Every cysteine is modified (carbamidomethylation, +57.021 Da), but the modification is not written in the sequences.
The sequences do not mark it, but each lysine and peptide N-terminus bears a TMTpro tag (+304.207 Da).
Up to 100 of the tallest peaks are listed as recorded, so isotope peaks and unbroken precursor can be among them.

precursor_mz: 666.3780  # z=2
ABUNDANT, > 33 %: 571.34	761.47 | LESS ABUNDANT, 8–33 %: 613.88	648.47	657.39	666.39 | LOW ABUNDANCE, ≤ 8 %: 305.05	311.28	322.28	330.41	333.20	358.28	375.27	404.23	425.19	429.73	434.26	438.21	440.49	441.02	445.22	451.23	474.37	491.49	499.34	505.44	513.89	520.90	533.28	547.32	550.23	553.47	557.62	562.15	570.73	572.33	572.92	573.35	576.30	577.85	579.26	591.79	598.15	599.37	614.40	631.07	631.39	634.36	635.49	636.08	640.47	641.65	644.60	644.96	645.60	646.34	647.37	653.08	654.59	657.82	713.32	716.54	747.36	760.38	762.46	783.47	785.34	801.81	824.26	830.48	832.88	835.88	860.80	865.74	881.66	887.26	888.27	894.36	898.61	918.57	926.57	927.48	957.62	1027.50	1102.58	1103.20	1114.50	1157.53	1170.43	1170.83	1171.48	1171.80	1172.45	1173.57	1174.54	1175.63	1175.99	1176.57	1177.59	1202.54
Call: ELVDPVAER (0.99)
Theoretical neutral mass: 1330.7417 Da | Mass error: -0.2 ppm | Bonds covered: 5 of 8 | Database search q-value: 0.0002 | Protein match: Collagen alpha 1(I) chain (KY5_5320c, A0A291QFK4) | Residues: 174-182 | Neutral mass: 1330.741 Da | Residues the ladder does not order: P5-E8
Peak annotations:
434.26	b1
547.32	b2
571.34	y5
572.33	y5 isotope
646.34	b3
657.39	precursor-H2O^2+
761.47	b4
762.46	b4 isotope
898.61	y8
1157.53	b8

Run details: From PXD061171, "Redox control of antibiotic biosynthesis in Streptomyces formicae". Organism(s): Streptomyces formicae. The sample: material: whole-cell biomass; medium: SFM agar; time: 5 days growth. Proteins were proteolysed with trypsin. Tandem mass spectra were obtained on Orbitrap Eclipse by means of CID fragmentation. Fragment tolerance: 0.5 m/z.